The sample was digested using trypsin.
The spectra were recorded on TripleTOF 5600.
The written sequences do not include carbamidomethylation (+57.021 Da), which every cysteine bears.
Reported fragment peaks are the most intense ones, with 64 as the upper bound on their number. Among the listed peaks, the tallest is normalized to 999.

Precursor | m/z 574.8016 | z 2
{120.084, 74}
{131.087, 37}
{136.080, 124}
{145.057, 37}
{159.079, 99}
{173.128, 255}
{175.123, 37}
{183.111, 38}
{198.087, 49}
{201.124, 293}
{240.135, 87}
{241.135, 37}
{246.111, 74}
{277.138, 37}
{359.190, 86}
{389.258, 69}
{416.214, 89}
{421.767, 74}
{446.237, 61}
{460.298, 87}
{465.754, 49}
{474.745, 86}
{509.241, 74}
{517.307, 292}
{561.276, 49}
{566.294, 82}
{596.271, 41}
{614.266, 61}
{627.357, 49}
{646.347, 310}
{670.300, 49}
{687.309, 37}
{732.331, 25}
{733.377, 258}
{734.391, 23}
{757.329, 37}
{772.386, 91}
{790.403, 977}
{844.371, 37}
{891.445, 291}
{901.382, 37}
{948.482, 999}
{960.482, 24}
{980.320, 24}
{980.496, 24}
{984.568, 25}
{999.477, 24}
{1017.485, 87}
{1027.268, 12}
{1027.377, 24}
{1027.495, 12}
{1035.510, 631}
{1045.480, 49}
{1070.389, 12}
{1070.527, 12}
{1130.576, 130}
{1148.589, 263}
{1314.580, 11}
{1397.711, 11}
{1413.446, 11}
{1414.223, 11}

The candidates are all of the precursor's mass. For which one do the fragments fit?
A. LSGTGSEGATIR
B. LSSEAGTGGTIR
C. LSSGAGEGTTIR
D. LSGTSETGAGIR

The answer is LSGTGSEGATIR, option A.

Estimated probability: 99%
Annotation:
- 389.258: y3
- 517.307: y5
- 646.347: y6
- 733.377: y7
- 790.403: y8
- 891.445: y9
- 446.237: y9++
- 948.482: y10
- 474.745: y10++
- 1035.510: y11
- 201.124: b2
- 359.190: b4
- 416.214: b5
- 772.386: y8-H2O
- 1017.485: y11-H2O
- 509.241: y11-H2O++
- 183.111: b2-H2O
- 240.135: b3-H2O
- 614.266: b7-H2O
- 173.128: a2
- 566.294: precursor-NH3++
- 1148.589: precursor